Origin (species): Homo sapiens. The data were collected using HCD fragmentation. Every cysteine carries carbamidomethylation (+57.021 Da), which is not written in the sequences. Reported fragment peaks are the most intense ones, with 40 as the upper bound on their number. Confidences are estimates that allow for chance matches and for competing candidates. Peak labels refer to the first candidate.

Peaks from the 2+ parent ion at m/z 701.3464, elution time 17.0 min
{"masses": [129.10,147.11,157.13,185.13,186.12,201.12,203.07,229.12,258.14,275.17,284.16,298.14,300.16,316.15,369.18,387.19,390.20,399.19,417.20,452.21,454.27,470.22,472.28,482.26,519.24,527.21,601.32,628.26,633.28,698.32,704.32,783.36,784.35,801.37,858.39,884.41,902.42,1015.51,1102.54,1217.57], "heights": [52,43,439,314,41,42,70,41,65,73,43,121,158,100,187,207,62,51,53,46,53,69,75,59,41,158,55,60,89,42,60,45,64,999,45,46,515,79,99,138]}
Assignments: 147.11: y1, 275.17: y2, 390.20: y3, 519.24: y4, 633.28: y5, 704.32: y6, 801.37: y7, 902.42: y8, 1015.51: y9, 1102.54: y10, 1217.57: y11, 185.13: b2, 300.16: b3, 387.19: b4, 601.32: b6, 129.10: y1-18, 258.14: y2-17, 783.36: y7-18, 784.35: y7-17, 884.41: y8-18, 369.18: b4-18, 482.26: b5-18, 157.13: a2, 201.12: internal SL, 203.07: internal DS, 229.12: internal LD, 298.14: internal LDS-18, 316.15: internal LDS, 417.20: internal DSLT, 527.21: internal PANED
Candidates, best first: {"ALDSLTPANEDQK": 0.99}
Mods: none | Share of listed intensity explained: 90% | Backbone bonds with an ion: 11 of 12 | Source protein: 60 kDa heat shock protein, mitochondrial (HSPD1, P10809) | Position in protein: 450-462 | Precursor neutral mass: 1400.678 Da